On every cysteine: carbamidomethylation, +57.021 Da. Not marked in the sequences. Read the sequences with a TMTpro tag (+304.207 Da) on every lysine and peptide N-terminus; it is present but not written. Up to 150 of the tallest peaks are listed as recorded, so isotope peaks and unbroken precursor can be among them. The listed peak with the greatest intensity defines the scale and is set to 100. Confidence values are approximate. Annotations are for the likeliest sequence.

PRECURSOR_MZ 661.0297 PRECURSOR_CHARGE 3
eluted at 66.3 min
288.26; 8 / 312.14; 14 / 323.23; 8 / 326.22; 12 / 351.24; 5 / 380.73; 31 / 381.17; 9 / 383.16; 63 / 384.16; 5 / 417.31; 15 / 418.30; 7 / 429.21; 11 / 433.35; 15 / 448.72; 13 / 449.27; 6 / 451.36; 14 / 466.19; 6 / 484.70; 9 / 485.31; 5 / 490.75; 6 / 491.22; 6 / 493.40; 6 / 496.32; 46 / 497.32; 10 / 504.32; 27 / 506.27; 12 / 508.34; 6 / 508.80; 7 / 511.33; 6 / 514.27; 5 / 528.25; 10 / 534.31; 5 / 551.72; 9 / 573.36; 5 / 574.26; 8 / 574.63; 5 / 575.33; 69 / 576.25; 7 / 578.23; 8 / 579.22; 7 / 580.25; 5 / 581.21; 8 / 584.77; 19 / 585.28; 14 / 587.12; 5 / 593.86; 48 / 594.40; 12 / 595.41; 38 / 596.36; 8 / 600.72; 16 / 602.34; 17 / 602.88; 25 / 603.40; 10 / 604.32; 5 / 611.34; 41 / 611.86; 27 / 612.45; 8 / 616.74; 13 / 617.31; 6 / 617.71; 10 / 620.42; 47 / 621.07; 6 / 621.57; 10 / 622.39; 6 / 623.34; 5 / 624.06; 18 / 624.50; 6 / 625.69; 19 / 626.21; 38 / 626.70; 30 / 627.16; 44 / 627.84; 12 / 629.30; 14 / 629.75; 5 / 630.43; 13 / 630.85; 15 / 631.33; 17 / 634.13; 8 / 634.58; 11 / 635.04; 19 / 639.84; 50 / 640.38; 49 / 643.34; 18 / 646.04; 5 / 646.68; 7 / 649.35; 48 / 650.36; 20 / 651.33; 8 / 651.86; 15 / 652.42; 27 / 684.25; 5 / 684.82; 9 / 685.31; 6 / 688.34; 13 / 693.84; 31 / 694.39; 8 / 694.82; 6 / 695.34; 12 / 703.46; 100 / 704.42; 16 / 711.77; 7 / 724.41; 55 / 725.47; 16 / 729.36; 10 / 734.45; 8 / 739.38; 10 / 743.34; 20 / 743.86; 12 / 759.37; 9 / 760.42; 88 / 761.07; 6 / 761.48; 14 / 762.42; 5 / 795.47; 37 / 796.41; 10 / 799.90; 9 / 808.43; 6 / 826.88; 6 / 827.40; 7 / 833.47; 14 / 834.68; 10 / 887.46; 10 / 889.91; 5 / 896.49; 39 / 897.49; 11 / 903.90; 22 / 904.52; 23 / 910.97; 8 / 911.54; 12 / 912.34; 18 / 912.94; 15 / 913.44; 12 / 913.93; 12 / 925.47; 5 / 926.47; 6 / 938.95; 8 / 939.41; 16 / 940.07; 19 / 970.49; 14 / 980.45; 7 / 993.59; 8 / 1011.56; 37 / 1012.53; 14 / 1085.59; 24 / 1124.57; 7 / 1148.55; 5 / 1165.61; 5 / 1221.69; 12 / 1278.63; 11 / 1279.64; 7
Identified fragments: 703.46 (b4), 760.42 (b5), 575.33 (b3), 383.16 (y3), 724.41 (y6), 639.84 (y12²⁺), 593.86 (b9²⁺), 620.42 (b10-H2O²⁺), 496.32 (y4), 611.34 (y11²⁺), 896.49 (y8), 595.41 (y5), 795.47 (y7), 1011.56 (y9), 693.84 (b11²⁺), 504.32 (b2), 1085.59 (b8), 903.90 (b15²⁺), 743.34 (b12²⁺ or b5-NH3), 704.42 (b4 iso1), 725.47 (y6 iso1), 433.35 (b1), 970.49 (b7), 1012.53 (y9 iso1), 312.14 (y2), 629.30 (b10²⁺), 448.72 (y8²⁺), 506.27 (y9²⁺), 1221.69 (y11), 1278.63 (y12), 897.49 (y8 iso1), 739.38 (y14²⁺), 497.32 (y4 iso1), 796.41 (y7 iso1), 799.90 (b13²⁺), 596.36 (y5 iso1), 576.25 (b3 iso1), 1279.64 (y12 iso1), 1124.57 (y10), 384.16 (y3 iso1)
Candidate: QAAQGPLDTAEVLAHR, confident
Mods: only the fixed ones
Elemental formula: C79[13C]7H142N24[15N]2O27
Bond coverage: 15 of 15
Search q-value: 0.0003
Taxon: Streptomyces formicae
Residues whose order the peaks leave open: none

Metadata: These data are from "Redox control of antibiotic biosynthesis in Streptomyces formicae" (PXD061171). Organism(s): Streptomyces formicae. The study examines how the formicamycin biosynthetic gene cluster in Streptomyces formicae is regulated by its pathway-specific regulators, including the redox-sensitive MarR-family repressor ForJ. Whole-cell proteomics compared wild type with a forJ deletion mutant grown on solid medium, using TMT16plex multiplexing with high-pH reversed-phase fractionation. Sample conditions: material: whole-cell biomass; medium: SFM agar; time: 5 days growth. Digestion enzyme: trypsin. How were the spectra acquired? On Orbitrap Eclipse, using CID. MS2 resolution: low (0.5 m/z tolerance).